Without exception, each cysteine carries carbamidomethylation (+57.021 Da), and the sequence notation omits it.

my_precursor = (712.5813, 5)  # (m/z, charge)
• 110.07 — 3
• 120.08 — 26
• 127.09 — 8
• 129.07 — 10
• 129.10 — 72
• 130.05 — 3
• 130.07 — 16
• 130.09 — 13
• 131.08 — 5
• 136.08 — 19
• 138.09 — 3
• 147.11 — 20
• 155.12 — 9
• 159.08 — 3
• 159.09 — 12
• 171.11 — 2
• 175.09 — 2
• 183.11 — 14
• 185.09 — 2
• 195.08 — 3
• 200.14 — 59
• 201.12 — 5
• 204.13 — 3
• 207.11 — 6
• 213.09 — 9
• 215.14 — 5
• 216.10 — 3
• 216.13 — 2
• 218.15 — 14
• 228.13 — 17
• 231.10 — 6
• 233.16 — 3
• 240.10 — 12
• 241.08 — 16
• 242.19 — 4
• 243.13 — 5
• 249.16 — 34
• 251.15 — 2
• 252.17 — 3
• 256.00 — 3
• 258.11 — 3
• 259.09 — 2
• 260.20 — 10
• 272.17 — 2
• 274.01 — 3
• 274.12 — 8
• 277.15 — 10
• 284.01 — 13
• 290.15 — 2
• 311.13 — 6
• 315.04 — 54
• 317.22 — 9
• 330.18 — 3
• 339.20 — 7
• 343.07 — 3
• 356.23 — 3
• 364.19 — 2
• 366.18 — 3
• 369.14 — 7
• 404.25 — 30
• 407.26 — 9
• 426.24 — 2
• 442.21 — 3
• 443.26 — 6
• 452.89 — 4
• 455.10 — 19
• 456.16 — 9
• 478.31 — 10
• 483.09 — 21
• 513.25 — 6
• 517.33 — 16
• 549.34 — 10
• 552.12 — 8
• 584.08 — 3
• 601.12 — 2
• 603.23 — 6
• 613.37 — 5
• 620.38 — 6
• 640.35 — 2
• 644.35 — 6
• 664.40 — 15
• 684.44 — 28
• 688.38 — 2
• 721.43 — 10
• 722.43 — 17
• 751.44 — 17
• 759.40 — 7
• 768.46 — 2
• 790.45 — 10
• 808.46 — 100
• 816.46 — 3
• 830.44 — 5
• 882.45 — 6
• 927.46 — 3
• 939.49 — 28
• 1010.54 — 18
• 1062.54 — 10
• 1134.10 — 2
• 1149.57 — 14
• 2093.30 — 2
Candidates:
* NLKSASSKTEVHIRPKSWIEEQAMGSFLSVAK, 0.90
Modified residues: none
Molecular formula: C157H256N44O48S
Share of listed intensity explained: 46%
Cleavages seen: 14 of 31
Species: Homo sapiens
Observed mass: 3557.870 Da
Order not fixed by the main ion series: N1-L2, A5-K8, T9-Q22
What each peak is: immonium H at 110.07 | immonium F at 120.08 | y1-H2O at 129.10 | y1-NH3 at 130.09 | y1 at 147.11 | immonium W at 159.09 | a2 at 200.14 | y2-NH3 at 201.12 | y2 at 218.15 | b2 at 228.13 | y3 at 317.22 | b3-NH3 at 339.20 | b3 at 356.23 | internal EVH at 366.18 | y4 at 404.25 | b4-NH3 at 426.24 | b4 at 443.26 | y5 at 517.33 | y6 at 664.40 | y7 at 751.44 | y8-H2O at 790.45 | y8 at 808.46 | b8 at 816.46 | y9 at 939.49 | y10 at 1010.54

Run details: organism=Homo sapiens. Proteins were subjected to digestion with trypsin. The peptide ions were fragmented by HCD.